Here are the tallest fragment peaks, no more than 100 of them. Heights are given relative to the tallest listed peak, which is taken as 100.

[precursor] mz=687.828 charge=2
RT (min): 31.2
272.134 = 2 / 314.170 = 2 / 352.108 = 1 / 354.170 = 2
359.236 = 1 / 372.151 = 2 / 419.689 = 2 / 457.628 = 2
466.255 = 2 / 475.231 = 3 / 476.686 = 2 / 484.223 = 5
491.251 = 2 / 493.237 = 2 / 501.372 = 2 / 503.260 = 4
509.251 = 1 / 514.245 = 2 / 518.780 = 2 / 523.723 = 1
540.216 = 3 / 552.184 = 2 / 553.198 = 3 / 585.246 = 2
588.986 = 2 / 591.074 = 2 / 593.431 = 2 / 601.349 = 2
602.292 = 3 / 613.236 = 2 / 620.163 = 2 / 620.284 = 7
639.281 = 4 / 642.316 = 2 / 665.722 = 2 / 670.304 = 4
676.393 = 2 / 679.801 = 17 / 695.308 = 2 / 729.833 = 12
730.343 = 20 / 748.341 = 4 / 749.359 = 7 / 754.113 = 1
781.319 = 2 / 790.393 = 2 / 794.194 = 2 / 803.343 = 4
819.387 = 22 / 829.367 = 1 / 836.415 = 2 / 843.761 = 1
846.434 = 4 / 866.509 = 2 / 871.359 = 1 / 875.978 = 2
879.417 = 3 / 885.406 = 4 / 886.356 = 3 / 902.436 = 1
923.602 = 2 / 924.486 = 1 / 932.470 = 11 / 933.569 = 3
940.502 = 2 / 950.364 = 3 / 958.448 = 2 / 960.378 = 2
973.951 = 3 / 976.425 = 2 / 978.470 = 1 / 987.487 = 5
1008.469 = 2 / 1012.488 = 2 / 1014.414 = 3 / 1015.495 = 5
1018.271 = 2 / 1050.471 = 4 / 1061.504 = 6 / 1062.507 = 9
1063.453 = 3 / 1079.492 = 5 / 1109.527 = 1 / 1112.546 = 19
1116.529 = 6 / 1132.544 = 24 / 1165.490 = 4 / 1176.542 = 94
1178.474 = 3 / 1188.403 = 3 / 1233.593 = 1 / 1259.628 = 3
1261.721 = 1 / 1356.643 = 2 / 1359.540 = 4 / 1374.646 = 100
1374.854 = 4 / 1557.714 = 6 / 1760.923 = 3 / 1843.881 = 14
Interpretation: LEAELAQEQESK, probability 0.90
Modifications: none | Monoisotopic mass: 1373.6674 Da | Share of listed intensity explained: 17% | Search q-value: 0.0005 | Observed mass: 1373.641 Da
Assignments: b3 = 314.170, y4 = 491.251, y5 = 620.284, y6-H2O = 730.343, y6 = 748.341, y7 = 819.387, y8 = 932.470, b9 = 1012.488, y9 = 1061.504, y10 = 1132.544

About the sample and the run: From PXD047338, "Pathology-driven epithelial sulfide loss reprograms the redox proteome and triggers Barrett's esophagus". The origin of the sample is Homo sapiens. The protease used was trypsin. What were the spectra measured on? timsTOF Pro 2.